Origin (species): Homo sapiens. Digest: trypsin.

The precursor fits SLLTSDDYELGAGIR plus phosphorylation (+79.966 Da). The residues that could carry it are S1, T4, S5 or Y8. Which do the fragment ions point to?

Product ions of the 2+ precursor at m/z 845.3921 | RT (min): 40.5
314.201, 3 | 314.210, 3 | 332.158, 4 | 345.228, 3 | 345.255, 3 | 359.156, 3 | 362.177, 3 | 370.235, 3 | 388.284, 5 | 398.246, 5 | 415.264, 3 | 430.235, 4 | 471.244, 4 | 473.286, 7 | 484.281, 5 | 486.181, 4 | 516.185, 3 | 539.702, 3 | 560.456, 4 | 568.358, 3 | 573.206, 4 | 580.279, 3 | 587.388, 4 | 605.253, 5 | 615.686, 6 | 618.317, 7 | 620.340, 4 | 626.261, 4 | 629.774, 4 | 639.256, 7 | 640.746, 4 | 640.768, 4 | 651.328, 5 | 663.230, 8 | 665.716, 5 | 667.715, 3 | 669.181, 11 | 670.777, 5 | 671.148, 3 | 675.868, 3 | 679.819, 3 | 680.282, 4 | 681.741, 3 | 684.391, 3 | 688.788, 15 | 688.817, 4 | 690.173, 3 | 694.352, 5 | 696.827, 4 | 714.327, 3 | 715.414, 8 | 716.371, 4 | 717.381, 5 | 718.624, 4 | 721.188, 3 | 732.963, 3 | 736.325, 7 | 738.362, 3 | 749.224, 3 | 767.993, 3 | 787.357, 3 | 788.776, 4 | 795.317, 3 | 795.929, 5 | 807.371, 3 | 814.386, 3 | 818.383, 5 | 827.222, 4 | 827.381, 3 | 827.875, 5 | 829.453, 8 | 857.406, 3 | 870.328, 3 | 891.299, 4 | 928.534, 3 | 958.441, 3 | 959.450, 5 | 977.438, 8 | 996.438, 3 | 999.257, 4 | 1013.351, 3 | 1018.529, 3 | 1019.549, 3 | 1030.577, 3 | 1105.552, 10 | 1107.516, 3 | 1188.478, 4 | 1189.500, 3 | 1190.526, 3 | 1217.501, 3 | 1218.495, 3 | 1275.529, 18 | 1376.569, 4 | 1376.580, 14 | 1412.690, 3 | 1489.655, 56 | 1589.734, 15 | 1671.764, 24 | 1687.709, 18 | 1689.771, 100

The ion evidence from y8 at 958.441 and y10 at 1188.478 matches a modified Y8 and not a modification on S5. Checked against y8 at 958.441, y10 at 1188.478 and y11 at 1275.529: Y8 fits, no fit for T4. Agreement with y12^2+ at 688.788, y11 at 1275.529 and y13 at 1489.655 is found for Y8 but not for S1. The position is Y8, as in SLLTSDDY(ph)ELGAGIR.

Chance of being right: 0.99
Assigned peaks:
- 345.228: y3 +GIR
- 473.286: y5 +GA
- 715.414: y7 +EL
- 958.441: y8 +Y(ph)
- 1188.478: y10 +DD
- 1275.529: y11 +S
- 1376.569: y12 +T
- 688.788: y12^2+
- 1489.655: y13 +L
- 314.210: b3 +SLL
- 1217.501: b10
- 680.282: y12-NH3^2+
- 736.325: y13-H2O^2+
- 484.281: b5-H2O
- 714.327: b7-H2O
- 1189.500: a10
- 1689.771: precursor
- 1218.495: b10 13C